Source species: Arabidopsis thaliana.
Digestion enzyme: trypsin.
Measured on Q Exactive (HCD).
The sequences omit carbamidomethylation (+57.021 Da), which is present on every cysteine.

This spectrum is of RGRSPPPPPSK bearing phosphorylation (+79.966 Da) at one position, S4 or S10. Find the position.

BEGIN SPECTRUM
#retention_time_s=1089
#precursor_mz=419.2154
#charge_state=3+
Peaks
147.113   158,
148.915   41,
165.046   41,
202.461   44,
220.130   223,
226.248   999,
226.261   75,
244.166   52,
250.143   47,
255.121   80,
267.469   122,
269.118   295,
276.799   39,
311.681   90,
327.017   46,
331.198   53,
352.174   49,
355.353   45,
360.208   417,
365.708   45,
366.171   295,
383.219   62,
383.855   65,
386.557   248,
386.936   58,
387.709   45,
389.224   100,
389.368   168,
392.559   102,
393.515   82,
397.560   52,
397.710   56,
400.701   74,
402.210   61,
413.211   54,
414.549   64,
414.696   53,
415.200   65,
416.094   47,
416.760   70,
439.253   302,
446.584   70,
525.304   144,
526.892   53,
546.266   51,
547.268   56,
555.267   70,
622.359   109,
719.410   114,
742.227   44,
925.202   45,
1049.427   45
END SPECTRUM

Localized to S4: RGRS[+79.9663]PPPPPSK. b4++ at 269.118, y7++ at 360.208 and b6++ at 366.171: consistent with S4, not with S10.

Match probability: 0.99
Fragment ions:
147.113 → y1
220.130 → b4-H3PO4++
269.118 → b4++
311.681 → y6++
331.198 → y3
360.208 → y7++
365.708 → b7-H3PO4++
366.171 → b6++
386.557 → prec-H3PO4+++
413.211 → prec-H2O+++
414.696 → b7++
439.253 → b4-H3PO4
525.304 → y5
546.266 → b10-H2O++
555.267 → b10++
622.359 → y6
719.410 → y7